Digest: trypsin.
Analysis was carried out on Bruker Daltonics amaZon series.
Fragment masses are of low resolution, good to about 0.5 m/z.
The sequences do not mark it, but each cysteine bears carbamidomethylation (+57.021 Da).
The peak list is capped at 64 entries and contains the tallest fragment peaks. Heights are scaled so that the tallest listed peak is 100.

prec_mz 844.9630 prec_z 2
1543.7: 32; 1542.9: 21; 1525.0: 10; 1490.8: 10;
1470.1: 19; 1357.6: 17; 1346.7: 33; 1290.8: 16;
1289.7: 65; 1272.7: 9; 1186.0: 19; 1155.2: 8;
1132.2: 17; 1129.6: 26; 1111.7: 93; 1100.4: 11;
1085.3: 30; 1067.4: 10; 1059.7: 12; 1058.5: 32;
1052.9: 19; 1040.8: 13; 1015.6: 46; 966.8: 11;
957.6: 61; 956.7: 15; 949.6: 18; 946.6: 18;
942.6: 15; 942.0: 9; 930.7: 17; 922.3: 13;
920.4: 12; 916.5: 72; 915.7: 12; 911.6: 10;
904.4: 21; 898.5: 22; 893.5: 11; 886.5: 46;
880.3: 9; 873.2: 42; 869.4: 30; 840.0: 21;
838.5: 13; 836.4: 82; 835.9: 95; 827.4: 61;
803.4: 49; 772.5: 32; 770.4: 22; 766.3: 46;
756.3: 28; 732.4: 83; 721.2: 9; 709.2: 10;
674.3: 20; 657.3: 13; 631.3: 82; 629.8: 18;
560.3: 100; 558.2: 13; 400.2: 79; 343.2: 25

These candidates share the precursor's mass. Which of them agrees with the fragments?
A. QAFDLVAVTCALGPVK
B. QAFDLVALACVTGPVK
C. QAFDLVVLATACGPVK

C: QAFDLVVLATACGPVK. b and y ions matched to peaks: 8 for A, 8 for B and 17 for C.

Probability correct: 99%
Interpreted peaks: y3 343.2, y4 400.2, b5-NH3 558.2, y5 560.3, y6 631.3, b6-NH3 657.3, b6 674.3, y7 732.4, b7-NH3 756.3, y8 803.4, precursor-H2O^2 835.9, b8 886.5, y9-H2O 898.5, y9 916.5, b9 957.6, y10 1015.6, b10 1058.5, b10 13C 1059.7, b11 1129.6, b12 1289.7, b12 13C 1290.8, b13 1346.7